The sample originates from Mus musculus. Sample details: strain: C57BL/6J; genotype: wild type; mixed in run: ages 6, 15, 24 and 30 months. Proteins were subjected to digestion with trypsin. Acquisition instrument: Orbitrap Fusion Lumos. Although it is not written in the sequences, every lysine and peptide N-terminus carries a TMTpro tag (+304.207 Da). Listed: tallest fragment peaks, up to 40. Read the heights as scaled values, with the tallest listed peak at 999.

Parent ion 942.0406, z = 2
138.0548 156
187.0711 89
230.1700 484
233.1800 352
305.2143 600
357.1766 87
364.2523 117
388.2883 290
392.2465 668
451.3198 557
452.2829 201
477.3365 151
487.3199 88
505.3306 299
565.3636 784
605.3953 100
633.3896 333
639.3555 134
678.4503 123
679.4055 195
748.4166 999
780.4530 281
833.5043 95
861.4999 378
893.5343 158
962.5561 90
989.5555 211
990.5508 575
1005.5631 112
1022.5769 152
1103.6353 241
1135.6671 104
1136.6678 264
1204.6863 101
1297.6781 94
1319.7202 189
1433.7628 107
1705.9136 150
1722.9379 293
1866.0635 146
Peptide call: SLQDLQ(+0.98)LTNNK
How sure: 99%
Modifications: deamidation on Q6
Elemental formula: C69[13C]14H141N17[15N]4O27
Calculated mass: 1882.0657 Da
Error: +0.5 ppm
Explained intensity: 67%
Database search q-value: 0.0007
Protein match: Lumican (Lum, P51885)
Residues: 138-148
Organism: Mus musculus
Neutral mass: 1882.067 Da
Peak annotations:
138.0548 156 unknown
187.0711 89 unknown
230.1700 484 unknown
233.1800 352 unknown
305.2143 600 whole tag
357.1766 87 LQD internal
364.2523 117 a1
388.2883 290 unknown
392.2465 668 b1
451.3198 557 y1
452.2829 201 unknown
477.3365 151 a2
487.3199 88 b2-H2O
505.3306 299 b2
565.3636 784 y2
605.3953 100 a3
633.3896 333 b3
639.3555 134 unknown
678.4503 123 unknown
679.4055 195 y3
748.4166 999 b4
780.4530 281 y4
833.5043 95 a5
861.4999 378 b5
893.5343 158 y5
962.5561 90 unknown
989.5555 211 unknown
990.5508 575 b6
1005.5631 112 y6-NH3
1022.5769 152 y6
1103.6353 241 b7
1135.6671 104 y7
1136.6678 264 unknown
1204.6863 101 unknown
1297.6781 94 unknown
1319.7202 189 unknown
1433.7628 107 unknown
1705.9136 150 unknown
1722.9379 293 unknown
1866.0635 146 unknown